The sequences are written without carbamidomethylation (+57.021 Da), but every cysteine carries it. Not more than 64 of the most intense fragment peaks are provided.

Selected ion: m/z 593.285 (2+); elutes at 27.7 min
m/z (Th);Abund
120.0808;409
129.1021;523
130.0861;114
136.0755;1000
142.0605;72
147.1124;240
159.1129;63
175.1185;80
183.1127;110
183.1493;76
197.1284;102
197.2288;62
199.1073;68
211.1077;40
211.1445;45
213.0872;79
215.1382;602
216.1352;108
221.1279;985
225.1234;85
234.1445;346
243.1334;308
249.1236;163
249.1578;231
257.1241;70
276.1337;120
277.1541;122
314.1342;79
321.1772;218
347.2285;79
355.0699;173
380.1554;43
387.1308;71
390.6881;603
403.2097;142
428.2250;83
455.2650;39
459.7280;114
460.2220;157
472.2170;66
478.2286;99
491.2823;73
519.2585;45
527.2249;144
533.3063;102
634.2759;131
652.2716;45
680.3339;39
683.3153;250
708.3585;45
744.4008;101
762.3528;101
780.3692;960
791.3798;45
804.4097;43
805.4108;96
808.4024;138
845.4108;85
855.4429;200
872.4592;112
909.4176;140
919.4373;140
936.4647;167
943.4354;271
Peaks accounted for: 147.1124: y1, 527.2249: y4, 683.3153: y6, 780.3692: y7, 390.6881: y7(2+), 943.4354: y8, 472.2170: y8(2+), 243.1334: b2, 129.1021: y1-H2O, 130.0861: y1-NH3, 225.1234: b2-H2O, 215.1382: a2, 136.0755: Y immonium
Proposed sequence: EIYPGVCGYK, very high
Modified residues: only the fixed ones
Molecular formula: C54H80N12O16S
Explained intensity: 44%
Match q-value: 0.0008
Measured neutral mass: 1184.555 Da
Order taken from the database: E1-I2, G5-V6, C7-Y9

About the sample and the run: Peptides were produced with trypsin as the protease. MS2 fragmentation method: HCD.